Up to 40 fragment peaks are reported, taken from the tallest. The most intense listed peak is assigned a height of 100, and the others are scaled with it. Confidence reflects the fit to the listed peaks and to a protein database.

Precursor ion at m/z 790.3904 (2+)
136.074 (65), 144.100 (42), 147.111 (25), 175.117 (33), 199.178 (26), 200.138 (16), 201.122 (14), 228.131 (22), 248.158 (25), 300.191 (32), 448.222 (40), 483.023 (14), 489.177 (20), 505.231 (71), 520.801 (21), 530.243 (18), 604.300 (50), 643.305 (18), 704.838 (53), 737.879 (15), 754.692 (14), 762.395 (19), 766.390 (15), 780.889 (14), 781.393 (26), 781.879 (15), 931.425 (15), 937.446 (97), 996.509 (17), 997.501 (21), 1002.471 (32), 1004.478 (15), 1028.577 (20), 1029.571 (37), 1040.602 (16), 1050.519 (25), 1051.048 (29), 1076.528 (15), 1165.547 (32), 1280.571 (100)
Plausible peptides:
* IK(+58.01)DDLFWVGGTDR: 50%
* something else: 50%
Observed mass: 1578.766 Da
Assignments: 175.117 = y1 | 448.222 = y4 | 505.231 = y5 | 604.300 = y6 | 937.446 = y8 | 1050.519 = y9 | 1165.547 = y10 | 1280.571 = y11 | 300.191 = b2 | 530.243 = b4 | 781.393 = p-H2O++ | 781.879 = p-NH3++

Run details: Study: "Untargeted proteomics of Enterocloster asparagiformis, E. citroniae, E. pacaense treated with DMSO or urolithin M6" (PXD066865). Sample details: material: cell lysate; treatment: vehicle (DMSO); time: 4 h. Proteins were proteolysed with trypsin. For these measurements the instrument was Orbitrap Fusion.